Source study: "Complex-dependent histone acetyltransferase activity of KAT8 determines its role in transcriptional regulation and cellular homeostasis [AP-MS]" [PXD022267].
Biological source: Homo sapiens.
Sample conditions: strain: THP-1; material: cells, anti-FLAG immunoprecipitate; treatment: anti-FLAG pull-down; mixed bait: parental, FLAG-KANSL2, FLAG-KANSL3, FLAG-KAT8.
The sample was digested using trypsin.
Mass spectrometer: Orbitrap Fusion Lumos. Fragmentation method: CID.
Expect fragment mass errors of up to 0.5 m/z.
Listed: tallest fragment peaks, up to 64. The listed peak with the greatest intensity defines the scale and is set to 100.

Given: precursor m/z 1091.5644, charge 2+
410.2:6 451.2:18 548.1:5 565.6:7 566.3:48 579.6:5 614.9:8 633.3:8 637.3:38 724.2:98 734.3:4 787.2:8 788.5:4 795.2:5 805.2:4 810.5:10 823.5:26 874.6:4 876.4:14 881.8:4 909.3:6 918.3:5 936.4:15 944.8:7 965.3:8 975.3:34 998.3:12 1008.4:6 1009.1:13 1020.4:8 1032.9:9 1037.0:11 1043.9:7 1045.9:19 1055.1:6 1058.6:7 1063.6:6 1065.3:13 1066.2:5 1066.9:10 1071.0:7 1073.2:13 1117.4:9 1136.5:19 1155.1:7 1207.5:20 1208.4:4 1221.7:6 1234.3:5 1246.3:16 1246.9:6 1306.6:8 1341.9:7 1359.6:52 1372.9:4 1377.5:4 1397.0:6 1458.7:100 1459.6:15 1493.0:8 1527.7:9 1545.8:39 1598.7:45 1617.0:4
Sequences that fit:
#1 [Acetyl]-AMESTATAAVAAELVSADK[TMTpro]: very high
Modifications: acetylation on the N-terminus and a TMTpro tag on K19
Matched intensity: 72%
Bond coverage: 13 of 18
Neutral mass: 2181.114 Da
Order taken from the database: A1-A6
Peak annotations:
1458.7 → b15
724.2 → y4
1359.6 → b14
566.3 → y2
1598.7 → b17-H2O
1545.8 → b16
637.3 → y3
975.3 → b10
823.5 → y5
1207.5 → y9
1136.5 → y8
451.2 → y1
1246.3 → b13
1459.6 → b15 isotope
936.4 → y6
876.4 → b9
1065.3 → y7
1527.7 → b16-H2O
1117.4 → b12
614.9 → b6-H2O
787.2 → b8-H2O
1306.6 → y10
633.3 → b6
1066.2 → y7 isotope
918.3 → y6-H2O
1208.4 → y9 isotope
805.2 → b8
734.3 → b7